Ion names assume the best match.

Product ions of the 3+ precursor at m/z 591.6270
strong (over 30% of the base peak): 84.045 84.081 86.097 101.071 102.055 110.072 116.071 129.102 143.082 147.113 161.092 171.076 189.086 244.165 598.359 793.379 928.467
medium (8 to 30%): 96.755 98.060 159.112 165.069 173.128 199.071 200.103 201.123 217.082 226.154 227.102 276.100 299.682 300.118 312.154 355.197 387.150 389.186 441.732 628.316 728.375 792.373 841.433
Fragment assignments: 84.05 (imm. E-H2O); 84.08 (imm. K-NH3); 86.10 (imm. L/I); 101.07 (imm. Q); 102.06 (imm. E); 129.10 (y1-H2O); 147.11 (y1); 161.09 (a2); 171.08 (b2-H2O); 173.13 (SI-CO internal); 189.09 (b2); 199.07 (SE-H2O internal); 200.10 (AQ internal); 201.12 (SI internal); 217.08 (SE internal); 226.15 (y2-H2O); 227.10 (EP internal); 244.17 (y2); 299.68 (y5(2+)); 300.12 (b3-H2O); 355.20 (y6-H2O(2+)); 387.15 (b4-H2O); 598.36 (y5); 628.32 (y11(2+)); 728.38 (y13(2+)); 841.43 (y7); 928.47 (y8)
Peptide matches:
1. TSESIAQQSNEPEKPK [99%]
Modified residues: none
Elemental formula: C73H121N21O30
Calculated monoisotopic mass: 1771.8588 Da
Precursor error: +0.2 ppm
Share of listed intensity explained: 73%
Cleavages seen: 8 of 15
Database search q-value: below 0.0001
Protein: NECAP PHear domain-containing protein (TRIADDRAFT_57380, B3RZA3)
Residues: 129-144
Measured neutral mass: 1771.859 Da

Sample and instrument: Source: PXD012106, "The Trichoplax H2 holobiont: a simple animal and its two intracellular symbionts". Sample source (organism): Trichoplax sp. H2. Protease for the digest: trypsin. Fragmentation by HCD; spectra measured on Q Exactive.